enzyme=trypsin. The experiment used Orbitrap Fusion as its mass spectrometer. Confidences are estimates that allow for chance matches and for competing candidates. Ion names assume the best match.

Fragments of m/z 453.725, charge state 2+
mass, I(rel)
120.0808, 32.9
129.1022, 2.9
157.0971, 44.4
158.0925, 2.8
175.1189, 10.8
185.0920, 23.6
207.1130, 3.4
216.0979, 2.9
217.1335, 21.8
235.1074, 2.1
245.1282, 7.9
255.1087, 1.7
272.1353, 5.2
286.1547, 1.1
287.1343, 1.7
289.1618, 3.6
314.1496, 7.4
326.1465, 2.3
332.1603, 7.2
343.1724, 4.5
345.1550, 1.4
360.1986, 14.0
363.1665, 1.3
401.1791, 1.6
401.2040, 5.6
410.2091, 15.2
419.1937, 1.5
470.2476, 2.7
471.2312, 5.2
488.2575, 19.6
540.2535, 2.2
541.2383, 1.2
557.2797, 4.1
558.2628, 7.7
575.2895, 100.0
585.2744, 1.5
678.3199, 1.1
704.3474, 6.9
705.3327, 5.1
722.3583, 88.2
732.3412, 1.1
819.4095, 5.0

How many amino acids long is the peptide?
It contains 8 residues.

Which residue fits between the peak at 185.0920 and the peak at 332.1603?
The residue matching the gap of 147.0683 is phenylalanine (F), residue mass 147.0684.

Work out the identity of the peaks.
y1 +R (175.1189), y2 +N (289.1618), y3 +A (360.1986), y4 +Q (488.2575), y5 +S (575.2895), y6 +F (722.3583), y7 +P (819.4095), y7++ (410.2091), b2 +SP (185.0920), b3 +F (332.1603), b4 +S (419.1937), y1-NH3 (158.0925), y2-NH3 (272.1353), y3-NH3 (343.1724), y4-H2O (470.2476), y4-NH3 (471.2312), y5-H2O (557.2797), y5-NH3 (558.2628), y6-H2O (704.3474), y6-NH3 (705.3327), y7-H2O++ (401.2040), b3-H2O (314.1496), b4-H2O (401.1791), a2 (157.0971), internal FS-CO (207.1130), internal SQ (216.0979), internal PF-CO (217.1335), internal FS (235.1074), internal PF (245.1282), internal SQA (287.1343), internal FSQ-H2O (345.1550), internal FSQ (363.1665), F immonium (120.0808)

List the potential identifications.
{"SPFSQANR": "very high"}

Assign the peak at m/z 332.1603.
Assignment for m/z 332.1603: b3, i.e. the first 3 residues (SPF), charge 1+.